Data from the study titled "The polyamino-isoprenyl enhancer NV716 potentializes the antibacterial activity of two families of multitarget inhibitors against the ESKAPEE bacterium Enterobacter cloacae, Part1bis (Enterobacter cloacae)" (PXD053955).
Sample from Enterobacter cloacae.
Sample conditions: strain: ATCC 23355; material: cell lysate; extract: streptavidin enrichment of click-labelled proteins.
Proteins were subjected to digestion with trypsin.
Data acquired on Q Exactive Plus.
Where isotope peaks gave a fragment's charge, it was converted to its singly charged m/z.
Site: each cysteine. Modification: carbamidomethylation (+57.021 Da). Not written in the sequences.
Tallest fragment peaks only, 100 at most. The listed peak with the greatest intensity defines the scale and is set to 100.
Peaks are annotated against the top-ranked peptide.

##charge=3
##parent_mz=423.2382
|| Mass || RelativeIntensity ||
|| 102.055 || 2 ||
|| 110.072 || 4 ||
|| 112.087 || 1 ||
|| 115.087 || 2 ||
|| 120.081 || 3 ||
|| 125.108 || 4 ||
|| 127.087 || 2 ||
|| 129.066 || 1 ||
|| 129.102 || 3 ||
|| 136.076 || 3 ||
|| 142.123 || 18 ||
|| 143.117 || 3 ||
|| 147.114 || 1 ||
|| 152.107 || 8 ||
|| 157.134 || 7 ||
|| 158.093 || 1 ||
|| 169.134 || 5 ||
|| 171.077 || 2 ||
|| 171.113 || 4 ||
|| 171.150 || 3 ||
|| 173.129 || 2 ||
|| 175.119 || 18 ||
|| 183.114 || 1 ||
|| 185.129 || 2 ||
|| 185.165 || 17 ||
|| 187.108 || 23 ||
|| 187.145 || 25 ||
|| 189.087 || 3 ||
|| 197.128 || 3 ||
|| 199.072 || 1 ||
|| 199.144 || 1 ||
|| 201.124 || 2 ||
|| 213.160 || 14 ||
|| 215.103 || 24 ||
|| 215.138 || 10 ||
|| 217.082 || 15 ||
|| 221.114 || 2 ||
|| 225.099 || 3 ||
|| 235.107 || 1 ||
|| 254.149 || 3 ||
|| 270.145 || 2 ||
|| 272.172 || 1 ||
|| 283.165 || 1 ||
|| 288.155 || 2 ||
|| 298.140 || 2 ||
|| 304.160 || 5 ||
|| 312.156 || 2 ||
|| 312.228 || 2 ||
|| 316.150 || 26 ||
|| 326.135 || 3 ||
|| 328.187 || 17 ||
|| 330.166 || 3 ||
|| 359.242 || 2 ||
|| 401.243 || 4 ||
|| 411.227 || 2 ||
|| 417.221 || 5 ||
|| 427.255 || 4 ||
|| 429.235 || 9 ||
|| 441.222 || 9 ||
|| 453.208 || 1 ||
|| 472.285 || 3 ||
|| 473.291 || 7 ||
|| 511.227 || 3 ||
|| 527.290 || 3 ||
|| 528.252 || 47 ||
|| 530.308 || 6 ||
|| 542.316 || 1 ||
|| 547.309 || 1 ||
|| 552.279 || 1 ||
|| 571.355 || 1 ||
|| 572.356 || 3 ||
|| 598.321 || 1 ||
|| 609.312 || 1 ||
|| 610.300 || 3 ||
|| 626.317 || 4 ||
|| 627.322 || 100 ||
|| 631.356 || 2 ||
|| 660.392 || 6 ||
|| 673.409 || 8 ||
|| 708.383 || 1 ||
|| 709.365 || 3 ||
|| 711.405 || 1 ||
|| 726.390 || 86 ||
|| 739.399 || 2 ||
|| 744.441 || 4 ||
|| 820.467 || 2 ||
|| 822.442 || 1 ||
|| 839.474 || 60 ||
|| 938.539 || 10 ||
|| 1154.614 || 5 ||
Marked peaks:
- y1+ +R, 175.119
- y2+ +E, 304.160
- y3+ +H, 441.222
- y3++, 221.114
- y4+ +S, 528.252
- y5+ +V, 627.322
- y6+ +V, 726.390
- y7+ +L, 839.474
- y8+ +V, 938.539
- y9++ +D, 527.290
- y10+ +T, 1154.614
- b2+ +LT, 215.138
- b3+ +D, 330.166
- b4+ +V, 429.235
- b5+ +L, 542.316
- y1-NH3+, 158.093
- y4-NH3+, 511.227
- y5-H2O+, 609.312
- y5-NH3+, 610.300
- y6-H2O+, 708.383
- y6-NH3+, 709.365
- y7-NH3+, 822.442
- b2-H2O+, 197.128
- b3-H2O+, 312.156
- b4-H2O+, 411.227
- a2+, 187.145
- a4+, 401.243
- internal-VV-CO, 171.150
- internal-VL-CO, 185.165
- internal-VS, 187.108
- internal-TD-CO, 189.087
- internal-TD-H2O, 199.072
- internal-VV, 199.144
- internal-VL, 213.160
- internal-DV, 215.103
- internal-TD, 217.082
- internal-SH, 225.099
- internal-TDV-H2O, 298.140
- internal-VLV, 312.228
- internal-TDV, 316.150
- internal-DVL, 328.187
- internal-DVLV, 427.255
- internal-VSHE, 453.208
- immonium E, 102.055
- immonium H, 110.072
- immonium R-NH3, 112.087
Candidate peptides: {"LTDVLVVSHER": "very high"}
Modified residues: none | Calculated monoisotopic mass: 1266.6932 Da | Error: -0.3 ppm | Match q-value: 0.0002 | Protein: Sulfurtransferase (sseA, A0A7H8UHI2) | Residues: 157-167 | Taxon: Enterobacter cloacae | Observed mass: 1266.693 Da | Order taken from the database: none